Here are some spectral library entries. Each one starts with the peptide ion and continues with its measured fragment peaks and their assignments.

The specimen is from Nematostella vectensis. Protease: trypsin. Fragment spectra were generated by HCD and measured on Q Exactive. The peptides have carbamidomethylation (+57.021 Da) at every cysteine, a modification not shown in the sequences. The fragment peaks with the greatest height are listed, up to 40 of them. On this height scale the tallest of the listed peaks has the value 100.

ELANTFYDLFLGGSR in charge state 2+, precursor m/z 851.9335
[
120.081  100 immonium F
129.103  30
133.044  7
136.076  25 immonium Y
147.113  7
159.093  14
173.129  12
175.120  20 y1
183.151  15
185.166  8
186.088  15 internal AN
197.129  8
199.109  8
201.124  27
211.145  8
212.104  13
215.140  40 a2
227.104  22
228.135  8 internal LGG
234.125  7
243.134  30 b2
244.131  6
253.094  14
281.114  18
298.142  15
376.195  25 y4
481.214  16
489.280  14 y5
511.254  17 b5-H2O
636.350  20 y6
665.334  7
749.434  18 y7
864.468  24 y8
1027.524  47 y9
1160.645  17
1174.596  37 y10
1275.635  15 y11
1302.676  7
1389.680  14 y12
1460.719  7 y13
]
Reliability: near certain